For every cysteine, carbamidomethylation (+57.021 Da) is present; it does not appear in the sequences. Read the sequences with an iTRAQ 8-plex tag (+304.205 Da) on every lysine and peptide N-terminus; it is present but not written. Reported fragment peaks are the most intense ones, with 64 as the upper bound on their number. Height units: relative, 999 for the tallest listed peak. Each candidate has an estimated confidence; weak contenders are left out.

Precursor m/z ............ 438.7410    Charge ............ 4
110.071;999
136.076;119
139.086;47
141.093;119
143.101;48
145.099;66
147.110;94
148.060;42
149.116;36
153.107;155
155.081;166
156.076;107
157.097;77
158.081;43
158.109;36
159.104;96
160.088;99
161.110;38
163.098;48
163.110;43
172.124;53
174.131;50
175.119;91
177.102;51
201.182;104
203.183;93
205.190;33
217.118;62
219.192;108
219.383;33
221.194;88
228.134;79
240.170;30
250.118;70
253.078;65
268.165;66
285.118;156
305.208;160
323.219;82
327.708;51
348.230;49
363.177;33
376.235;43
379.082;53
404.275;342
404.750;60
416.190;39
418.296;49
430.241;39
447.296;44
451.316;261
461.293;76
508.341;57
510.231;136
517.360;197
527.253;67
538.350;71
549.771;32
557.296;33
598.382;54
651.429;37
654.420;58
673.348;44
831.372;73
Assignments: 148.06 y1 | 285.12 y2 | 510.23 y4 | 831.37 y7 | 416.19 y7(2+) | 549.77 y10(2+) | 404.28 b1 | 517.36 b2 | 654.42 b3 | 376.24 b4(2+) | 404.75 b5(2+) | 461.29 b6(2+) | 268.17 internal-PGL | 363.18 internal-HPQ | 110.07 imm(H)
Interpretation: VIHPGLPSHPQHE 0.99
PTMs: only the fixed ones
Bond coverage: 9 of 12
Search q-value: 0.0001
Neutral mass: 1750.935 Da

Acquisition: Origin (species): Penaeus vannamei. Recorded for this sample: material: hepatopancreas; treatment: white spot syndrome virus infection; time: 12 h post infection. Enzymatic digestion was performed using trypsin. Instrument for these spectra: Q Exactive HF.